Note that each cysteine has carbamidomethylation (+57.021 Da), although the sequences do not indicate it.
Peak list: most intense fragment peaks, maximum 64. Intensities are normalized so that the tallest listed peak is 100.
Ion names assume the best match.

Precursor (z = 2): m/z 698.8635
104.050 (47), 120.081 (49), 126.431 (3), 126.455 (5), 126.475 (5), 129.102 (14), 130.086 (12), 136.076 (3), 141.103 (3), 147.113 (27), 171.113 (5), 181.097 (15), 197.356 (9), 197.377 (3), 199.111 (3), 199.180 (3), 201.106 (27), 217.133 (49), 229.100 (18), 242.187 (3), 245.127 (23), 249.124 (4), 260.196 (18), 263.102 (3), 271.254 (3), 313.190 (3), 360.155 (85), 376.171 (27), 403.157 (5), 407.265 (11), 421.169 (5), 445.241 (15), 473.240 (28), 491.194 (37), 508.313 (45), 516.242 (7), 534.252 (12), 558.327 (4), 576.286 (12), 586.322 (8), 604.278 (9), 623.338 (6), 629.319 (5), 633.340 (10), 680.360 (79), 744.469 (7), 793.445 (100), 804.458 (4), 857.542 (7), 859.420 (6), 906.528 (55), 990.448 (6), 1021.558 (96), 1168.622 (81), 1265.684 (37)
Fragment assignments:
| m/z | ion |
|---|---|
| 147.11 | y1 +K |
| 260.20 | y2 +L |
| 407.27 | y3 +F |
| 508.31 | y4 +T |
| 623.34 | y5 +D |
| 680.36 | y6 +G |
| 793.45 | y7 +L |
| 906.53 | y8 +I |
| 1021.56 | y9 +D |
| 1168.62 | y10 +F |
| 1265.68 | y11 +P |
| 633.34 | y11++ |
| 229.10 | b2 +MP |
| 376.17 | b3 +F |
| 491.19 | b4 +D |
| 604.28 | b5 +I |
| 990.45 | b9 |
| 129.10 | y1-H2O |
| 130.09 | y1-NH3 |
| 242.19 | y2-H2O |
| 201.11 | a2 |
| 576.29 | a5 |
| 171.11 | int. LG |
| 217.13 | int. PF-CO |
| 245.13 | int. PF |
| 249.12 | int. TF |
| 263.10 | int. FD |
| 360.16 | int. PFD |
| 421.17 | int. GDTF |
| 473.24 | int. PFDI |
| 586.32 | int. PFDIL |
| 120.08 | imm(F) |
Matches:
1. MPFDILGDTFLK: 99%
Error: +1.2 ppm | Explained intensity: 85% | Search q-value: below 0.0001 | Species: Sordaria macrospora | Termini: one end was not made by the enzyme | Residues whose order the peaks leave open: none

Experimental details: The biological material was derived from Sordaria macrospora. Sample details: strain: R19027 (wild type); genotype: wild type; genome: PRJNA391581; material: mycelium; time: 7 days; medium: BMM liquid medium; method: trypsin digestion, pH 8. The proteins underwent trypsin digestion.